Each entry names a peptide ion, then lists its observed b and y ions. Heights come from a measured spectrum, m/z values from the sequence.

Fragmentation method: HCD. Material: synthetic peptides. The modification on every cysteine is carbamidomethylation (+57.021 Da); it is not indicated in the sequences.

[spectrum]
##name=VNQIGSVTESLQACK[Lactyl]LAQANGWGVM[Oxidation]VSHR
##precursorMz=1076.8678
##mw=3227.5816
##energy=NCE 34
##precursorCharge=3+
mass/charge  Relative     ion
175.119      298          y1
214.119      437          b2
312.178      105          y2
342.177      999          b3
399.210      345          y3
455.261      97           b4
498.278      122          y4
512.283      26           b5
599.315      40           b6
645.314      117          y5
698.383      25           b7
744.382      95           y6
801.404      245          y7
987.483      130          y8
1044.504     182          y9
1158.547     170          y10
1229.584     262          y11
1357.643     198          y12
1428.680     290          y13
1487.716     77           b14
1541.764     128          y14
1741.880     38           y15

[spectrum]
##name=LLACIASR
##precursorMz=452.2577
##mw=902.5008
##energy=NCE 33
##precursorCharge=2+
mass/charge  Relative     ion
175.119      872          y1
227.175      287          b2
333.188      143          y3
446.272      188          y4
606.303      307          y5
677.340      999          y6
790.424      206          y7

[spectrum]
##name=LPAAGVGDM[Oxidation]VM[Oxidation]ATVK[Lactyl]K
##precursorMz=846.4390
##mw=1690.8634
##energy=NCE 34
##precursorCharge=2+
mass/charge  Relative     ion
147.113      357          y1
211.144      491          b2
282.181      472          b3
347.229      999          y2
353.218      193          b4
410.240      182          b5
446.297      229          y3
509.308      227          b6
547.345      179          y4
618.382      229          y5
681.357      48           b8
705.852      56           y13(2+)
765.417      180          y6
789.897      217          y15(2+)
828.392      66           b9
864.486      120          y7
927.460      93           b10
1011.521     79           y8
1074.496     50           b11
1126.548     102          y9
1183.570     459          y10
1339.660     340          y12
1410.697     179          y13
1481.734     98           y14

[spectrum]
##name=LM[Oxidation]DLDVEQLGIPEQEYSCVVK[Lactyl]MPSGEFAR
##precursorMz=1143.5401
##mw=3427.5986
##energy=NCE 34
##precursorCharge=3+
mass/charge  Relative     ion
175.119      200          y1
246.156      59           y2
376.154      55           b3
393.224      65           y3
489.238      46           b4
579.289      55           y5
604.265      115          b5
666.321      58           y6
703.333      56           b6
763.373      999          y7
894.414      455          y8
1073.518     62           b9
1094.530     410          y9
1130.540     64           b10
1193.598     271          y10
1243.624     63           b11
1292.667     102          y11

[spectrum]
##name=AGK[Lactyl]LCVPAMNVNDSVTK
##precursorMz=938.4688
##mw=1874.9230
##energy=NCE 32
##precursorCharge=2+
mass/charge  Relative     ion
129.066      33           b2
147.113      45           y1
248.160      51           y2
329.182      999          b3
347.229      19           y3
434.261      31           y4
442.266      140          b4
504.245      5            y9(2+)
549.288      59           y5
602.297      11           b5
663.331      100          y6
721.842      15           b13(2+)
762.399      30           y7
814.892      3            b15(2+)
876.442      38           y8
902.950      16           y16(2+)
1007.483     62           y9
1078.520     44           y10
1175.573     974          y11
1274.641     79           y12

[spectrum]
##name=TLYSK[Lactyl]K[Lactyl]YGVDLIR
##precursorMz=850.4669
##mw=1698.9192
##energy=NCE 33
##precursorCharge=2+
mass/charge  Relative     ion
175.119      292          y1
215.139      484          b2
288.203      89           y2
378.202      84           b3
401.287      310          y3
465.234      44           b4
516.314      173          y4
615.382      53           y5
618.353      62           y9(2+)
661.869      17           y10(2+)
672.404      666          y6
835.467      999          y7
865.467      24           b6
1035.583     880          y8
1235.699     304          y9
1322.731     660          y10
1485.795     327          y11

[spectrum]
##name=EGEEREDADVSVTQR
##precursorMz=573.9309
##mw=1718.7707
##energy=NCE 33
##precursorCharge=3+
mass/charge  Relative     ion
175.119      155          y1
187.071      72           b2
252.150      13           y4(2+)
295.666      7            y5(2+)
303.178      61           y2
316.114      14           b3
345.201      7            y6(2+)
404.225      432          y3
503.294      337          y4
516.199      20           b9(2+)
590.326      999          y5
601.258      15           b5
609.249      8            b11(2+)
638.318      15           y11(2+)
689.394      159          y6
702.839      44           y12(2+)
730.300      8            b6
767.361      45           y13(2+)
773.337      7            b14(2+)
795.871      74           y14(2+)
804.421      86           y7
845.327      60           b7
875.458      20           y8
916.364      25           b8
990.485      8            y9
1031.391     406          b9
1130.460     36           b10
1217.492     17           b11

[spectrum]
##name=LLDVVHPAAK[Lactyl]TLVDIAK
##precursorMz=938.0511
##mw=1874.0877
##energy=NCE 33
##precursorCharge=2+
mass/charge  Relative     ion
147.113      399          y1
218.150      330          y2
227.175      219          b2
331.234      203          y3
342.202      778          b3
441.271      377          b4
446.261      155          y4
540.339      157          b5
545.329      76           y5
609.348      77           b11(2+)
668.385      259          y12(2+)
677.398      415          b6
759.461      142          y7
959.577      99           y8
1030.614     98           y9
1101.651     188          y10
1116.641     156          b10
1198.704     999          y11
1217.689     174          b11
1330.773     121          b12
1335.763     223          y12
1544.868     390          b14

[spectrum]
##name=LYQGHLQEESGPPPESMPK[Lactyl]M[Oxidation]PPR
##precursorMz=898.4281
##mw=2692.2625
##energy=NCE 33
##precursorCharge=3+
mass/charge  Relative     ion
175.119      416          y1
272.172      107          y2
277.155      114          b2
369.224      579          y3
405.213      63           b3
407.218      330          y6(2+)
516.254      68           y8(2+)
516.260      68           y4
593.280      95           b10(2+)
599.294      250          b5
629.302      83           y10(2+)
670.318      175          b12(2+)
677.828      686          y11(2+)
712.378      272          b6
726.355      465          y12(2+)
813.429      999          y6
840.436      277          b7
944.469      187          y7
969.479      269          b8
1031.501     242          y8
1098.521     205          b9
1160.544     97           y9
1185.553     107          b10
1242.575     699          b11
1257.597     617          y10
1339.628     256          b12
1354.649     426          y11

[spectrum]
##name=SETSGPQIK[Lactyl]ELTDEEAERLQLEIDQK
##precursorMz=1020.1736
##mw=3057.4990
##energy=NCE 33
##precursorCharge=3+
mass/charge  Relative     ion
147.113      112          y1
217.082      590          b2
275.171      592          y2
318.130      136          b3
390.198      273          y3
462.183      89           b5
503.282      224          y4
632.325      136          y5
687.294      59           b7
745.409      149          y6
800.378      89           b8
800.912      87           y13(2+)
858.426      98           y14(2+)
908.950      118          y15(2+)
965.492      349          y16(2+)
986.552      63           y8
1030.013     516          y17(2+)
1130.071     999          y18(2+)
1142.653     86           y9
1186.613     406          y19(2+)
1242.621     174          b11
1299.169     203          y21(2+)
1327.680     249          y22(2+)
1342.733     75           y11
1371.196     63           y23(2+)
1471.775     75           y12
1600.818     137          y13
1816.892     98           y15

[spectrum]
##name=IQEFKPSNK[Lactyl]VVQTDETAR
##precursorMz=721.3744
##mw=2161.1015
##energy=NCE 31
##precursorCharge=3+
mass/charge  Relative     ion
175.119      243          y1
242.150      769          b2
246.156      34           y2
296.140      15           y5(2+)
346.664      7            y6(2+)
347.204      121          y3
371.193      220          b3
410.693      76           y7(2+)
460.228      44           y8(2+)
476.246      222          y4
509.762      24           y9(2+)
518.261      81           b4
572.803      310          b9(2+)
591.273      229          y5
609.820      2            y10(2+)
622.338      74           b10(2+)
646.356      54           b5
692.321      656          y6
758.884      213          y13(2+)
820.380      796          y7
822.931      163          y14(2+)
896.465      124          y15(2+)
919.448      999          y8
944.484      84           b8
960.987      191          y16(2+)
994.502      13           b17(2+)
1018.516     305          y9
1025.016     62           y17(2+)
1144.600     87           b9
1218.632     27           y10
1243.668     55           b10
1342.737     21           b11
1419.707     11           y12
1516.760     164          y13
1571.843     1            b13
1644.855     5            y14